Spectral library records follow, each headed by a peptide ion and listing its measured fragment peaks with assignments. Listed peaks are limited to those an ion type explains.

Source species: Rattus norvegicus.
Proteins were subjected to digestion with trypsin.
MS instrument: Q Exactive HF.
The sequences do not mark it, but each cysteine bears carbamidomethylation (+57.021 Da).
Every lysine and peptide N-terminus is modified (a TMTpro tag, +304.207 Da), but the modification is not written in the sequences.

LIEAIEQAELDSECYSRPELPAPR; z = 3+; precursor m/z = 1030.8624
3090.571|100 p
2819.412|1 b22
2673.282|10 y23
2651.319|2 b20
2560.197|7 y22
2542.178|1 y22-H2O
2538.235|4 b19
2431.154|7 y21
2360.117|3 y20
2312.138|2 b17
2247.034|3 y19
2117.990|3 y18
2099.968|2 y18-H2O
1989.929|2 y17
1789.852|3 y15
1676.769|1 y14
1659.740|1 y14-NH3
1561.742|20 y13
1544.721|1 y13-NH3
1529.837|2 b11
1345.667|3 y11
1328.640|1 y11-NH3
1301.729|1 b9
1172.683|2 b8
1101.649|1 b7
1005.549|1 y9-NH3
973.589|3 b6
844.546|5 b5
779.441|6 y7
731.463|4 b4
660.425|4 b3
553.345|5 y5
531.382|2 b2
440.261|2 y4
418.298|5 b1
390.303|2 a1
305.214|2 whole tag
272.172|1 y2
255.145|2 y2-NH3
175.119|2 y1
Posterior probability: 0.99

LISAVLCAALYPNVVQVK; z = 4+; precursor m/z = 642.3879
1203.711|15 b9
1132.672|13 b8
1087.681|25 y7
1061.633|10 b7
901.604|34 b6
788.520|100 b5
777.515|21 y4
689.452|82 b4
678.447|43 y3
671.440|18 b4-H2O
661.419|18 y3-NH3
618.414|21 b3
600.404|10 b3-H2O
550.388|49 y2
531.382|12 b2
474.235|6 int(YPNV)
451.321|91 y1
418.298|14 b1
416.195|6 int(LCAA)
410.240|7 int(PNVV)
375.167|5 int(YPN)
311.172|30 int(PNV)
305.214|15 whole tag
303.112|14 int(CAA)
232.075|6 int(CA)
228.134|16 int(VQ)
214.119|5 int(NV)
212.103|27 int(PN)
136.076|31 Y immonium
Posterior probability: 0.99

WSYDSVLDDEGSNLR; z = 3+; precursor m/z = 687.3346
1042.516|24 b6
1024.505|11 b6-H2O
1018.480|79 y9
1014.525|12 a6
1000.466|11 y9-H2O
943.448|73 b5
925.437|70 b5-H2O
915.453|10 a5
905.396|100 y8
856.416|61 b4
790.369|58 y7
741.389|22 b3
675.342|49 y6
657.331|10 y6-H2O
578.325|54 b2
560.315|14 b2-H2O
546.299|47 y5
491.295|25 b1
489.281|9 y4
305.214|15 whole tag
288.203|10 y2
175.119|28 y1
159.092|15 W immonium
136.076|61 Y immonium
Posterior probability: 0.99

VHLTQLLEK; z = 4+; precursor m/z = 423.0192
1109.700|5 b7
996.616|58 b6
979.589|5 b6-NH3
968.621|57 a6
883.532|77 b5
855.537|28 a5
755.471|37 b4
693.447|7 y3
580.362|100 y2
562.352|52 y2-H2O
451.320|99 y1
404.283|6 b1
305.214|23 whole tag
226.164|7 y1++
110.071|44 H immonium
Posterior probability: 0.99

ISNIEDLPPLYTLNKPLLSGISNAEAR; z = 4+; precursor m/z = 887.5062
2458.400|100 y20
2440.384|4 y20-H2O
2361.347|30 y19
2343.330|5 y19-H2O
2264.296|5 y18
2151.212|13 y17
1988.147|12 y16
1970.125|2 y16-H2O
1887.099|8 y15
1659.972|7 y13
1227.670|34 y12
1089.612|30 b7
1061.620|3 a7
1017.533|5 y10
976.528|54 b6
904.448|9 y9
861.501|6 b5
817.415|4 y8
761.484|2 int(TLNK)
732.457|14 b4
704.464|2 a4
647.311|3 y6
619.374|21 b3
505.331|3 b2
471.261|3 int(PPLY)
418.299|9 b1
308.197|4 int(LPP)
305.215|4 whole tag
246.156|4 y2
245.077|2 int(ED)
211.144|3 int(LP)
183.149|3 int(LP-CO)
175.119|3 y1
Posterior probability: 0.99

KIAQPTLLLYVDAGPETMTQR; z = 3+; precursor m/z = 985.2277
2953.675|7 p
1964.208|6 b12
1904.978|11 y17
1849.179|2 b11
1750.111|9 b10
1722.115|3 a10
1706.877|4 y15
1593.795|12 y14
1587.048|46 b9
1569.026|3 b9-H2O
1559.055|4 a9
1480.709|25 y13
1473.963|100 b8
1456.942|4 b8-NH3
1445.969|9 a8
1367.626|44 y12
1360.880|84 b7
1342.868|22 b7-H2O
1332.886|17 a7
1247.796|51 b6
1229.785|13 b6-H2O
1219.801|6 a6
1204.562|32 y11
1146.748|2 b5
1105.494|38 y10
1088.469|2 y10-NH3
1049.696|68 b4
1021.701|10 a4
990.467|51 y9
921.637|17 b3
919.429|28 y8
902.402|2 y8-NH3
862.408|15 y7
850.600|8 b2
822.605|2 a2
737.516|4 b1
636.313|8 y5
535.265|2 y4
425.276|2 int(PTLL)
404.225|2 y3
312.191|2 int(PTL)
294.181|2 int(PTL-H2O)
175.119|5 y1
136.076|4 Y immonium
Posterior probability: 0.99